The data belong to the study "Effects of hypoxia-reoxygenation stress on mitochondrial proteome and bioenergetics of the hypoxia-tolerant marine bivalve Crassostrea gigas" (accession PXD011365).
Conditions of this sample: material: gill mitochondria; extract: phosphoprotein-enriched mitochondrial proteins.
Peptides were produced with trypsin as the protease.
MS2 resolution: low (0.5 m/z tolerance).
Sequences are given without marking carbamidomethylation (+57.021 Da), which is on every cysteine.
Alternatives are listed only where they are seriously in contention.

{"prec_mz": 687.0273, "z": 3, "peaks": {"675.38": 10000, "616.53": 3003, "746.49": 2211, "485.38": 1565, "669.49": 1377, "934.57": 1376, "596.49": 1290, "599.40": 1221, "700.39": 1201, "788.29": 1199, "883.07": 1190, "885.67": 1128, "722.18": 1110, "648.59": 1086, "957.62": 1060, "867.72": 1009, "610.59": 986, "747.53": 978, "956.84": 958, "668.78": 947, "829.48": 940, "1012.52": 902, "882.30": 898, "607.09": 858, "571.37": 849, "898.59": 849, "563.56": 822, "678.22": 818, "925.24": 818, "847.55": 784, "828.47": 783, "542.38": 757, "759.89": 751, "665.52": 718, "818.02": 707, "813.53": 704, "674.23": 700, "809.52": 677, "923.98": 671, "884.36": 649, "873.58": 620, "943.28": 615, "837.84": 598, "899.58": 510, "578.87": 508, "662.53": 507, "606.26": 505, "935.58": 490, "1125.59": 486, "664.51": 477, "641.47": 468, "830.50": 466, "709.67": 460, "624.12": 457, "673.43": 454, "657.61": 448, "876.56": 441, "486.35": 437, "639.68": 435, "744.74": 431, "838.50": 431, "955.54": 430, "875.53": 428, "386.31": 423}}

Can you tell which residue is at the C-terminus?
The residue is lysine (K).

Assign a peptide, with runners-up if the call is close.
SSDPALELAAGLSTFNPQLK
P(correct): 99%

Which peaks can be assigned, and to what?
746.49 = y6, 485.38 = y4, 934.57 = y8, 599.40 = y5, 700.39 = b7, 788.29 = b16++, 885.67 = y17++, 648.59 = b14-H2O++, 747.53 = y6 iso1, 829.48 = y7-H2O, 1012.52 = b11, 607.09 = b13++, 571.37 = b6, 563.56 = b12++, 847.55 = y7, 813.53 = b8, 943.28 = y18++, 935.58 = y8 iso1, 1125.59 = b12, 624.12 = y12++, 486.35 = y4 iso1, 955.54 = b10

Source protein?
Pyridoxal-dependent decarboxylase domain-containing protein 1 (A0A8W8LPS6), residues 411 to 430 (not unique: other genes encoding it, 1).